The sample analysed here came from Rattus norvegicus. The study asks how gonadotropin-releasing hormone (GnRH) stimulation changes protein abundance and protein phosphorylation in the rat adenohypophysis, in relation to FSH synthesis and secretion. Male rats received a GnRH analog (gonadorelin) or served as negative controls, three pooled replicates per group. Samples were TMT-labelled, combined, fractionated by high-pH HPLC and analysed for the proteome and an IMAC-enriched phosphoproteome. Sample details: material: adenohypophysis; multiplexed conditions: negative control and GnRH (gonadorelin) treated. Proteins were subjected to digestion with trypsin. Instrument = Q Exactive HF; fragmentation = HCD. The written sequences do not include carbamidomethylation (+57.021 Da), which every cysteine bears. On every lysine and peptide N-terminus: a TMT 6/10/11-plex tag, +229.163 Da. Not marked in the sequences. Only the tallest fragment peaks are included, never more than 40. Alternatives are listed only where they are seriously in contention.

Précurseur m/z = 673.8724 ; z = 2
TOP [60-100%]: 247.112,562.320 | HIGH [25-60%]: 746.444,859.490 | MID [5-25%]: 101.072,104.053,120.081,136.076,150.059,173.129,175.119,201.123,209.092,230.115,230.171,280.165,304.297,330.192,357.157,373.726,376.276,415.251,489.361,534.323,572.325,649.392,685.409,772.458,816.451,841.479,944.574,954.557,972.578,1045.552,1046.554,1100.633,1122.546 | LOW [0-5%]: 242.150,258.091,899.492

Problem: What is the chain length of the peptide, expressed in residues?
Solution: A total of 10 residues.

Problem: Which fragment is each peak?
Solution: [(247.11, "y2"), (562.32, "b3"), (859.49, "b6"), (841.48, "b6-H2O"), (120.08, "imm F"), (1100.63, "b8"), (230.17, "tag ion"), (772.46, "b5"), (972.58, "b7"), (415.25, "b2"), (150.06, "y1"), (104.05, "imm M"), (101.07, "imm Q"), (357.16, "y3-H2O"), (954.56, "b7-H2O"), (534.32, "a3"), (173.13, "internal LS-CO"), (944.57, "a7"), (201.12, "internal LS"), (242.15, "internal IQ")]

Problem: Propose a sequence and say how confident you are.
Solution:
- GQFPLSIQPM (prob. 99%)

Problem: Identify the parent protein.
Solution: Ceruloplasmin (Cp, P13635), residues 468 to 477.

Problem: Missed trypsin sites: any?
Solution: Zero missed sites.

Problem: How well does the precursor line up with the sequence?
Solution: Calculation gives m/z 673.8706, hence an error of +2.6 ppm.